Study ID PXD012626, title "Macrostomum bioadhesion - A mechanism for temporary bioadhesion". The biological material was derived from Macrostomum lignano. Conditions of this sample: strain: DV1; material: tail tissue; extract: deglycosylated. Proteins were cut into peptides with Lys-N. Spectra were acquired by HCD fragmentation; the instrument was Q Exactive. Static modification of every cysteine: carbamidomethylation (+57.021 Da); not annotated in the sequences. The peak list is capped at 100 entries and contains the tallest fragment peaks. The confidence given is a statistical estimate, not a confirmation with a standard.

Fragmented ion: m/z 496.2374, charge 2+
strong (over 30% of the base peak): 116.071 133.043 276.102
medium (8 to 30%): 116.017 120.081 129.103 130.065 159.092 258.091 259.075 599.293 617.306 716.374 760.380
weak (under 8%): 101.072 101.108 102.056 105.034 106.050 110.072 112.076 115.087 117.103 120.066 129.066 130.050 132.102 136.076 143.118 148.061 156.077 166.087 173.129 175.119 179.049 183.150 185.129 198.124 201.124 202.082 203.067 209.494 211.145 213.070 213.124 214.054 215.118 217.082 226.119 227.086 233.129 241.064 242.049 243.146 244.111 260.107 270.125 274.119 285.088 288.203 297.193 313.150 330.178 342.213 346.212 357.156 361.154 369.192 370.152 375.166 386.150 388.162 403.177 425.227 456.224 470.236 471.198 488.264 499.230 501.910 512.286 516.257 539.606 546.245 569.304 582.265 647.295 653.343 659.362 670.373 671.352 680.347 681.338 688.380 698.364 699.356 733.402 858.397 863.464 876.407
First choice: KNSWTVCP
Conf.: very high, 99%
Mods: only the fixed ones
Precursor mass error: +1.0 ppm
Explained intensity: 54%
Backbone bonds with an ion: 6 of 7
Observed mass: 990.460 Da
Order not fixed by the main ion series: K1-N2
Ion assignments:
101.108 → a1
116.071 → y1
133.043 → imm(C(cam))
159.092 → imm(W)
226.119 → b2-NH3
243.146 → b2
258.091 → y2-H2O
276.102 → y2
313.150 → b3-NH3
330.178 → b3
361.154 → TVC internal
370.152 → NSW-H2O internal
375.166 → y3
388.162 → NSW internal
488.264 → a4
499.230 → b4-NH3
516.257 → b4
599.293 → b5-H2O
617.306 → b5
688.380 → a6
698.364 → b6-H2O
716.374 → b6
858.397 → b7-H2O
876.407 → b7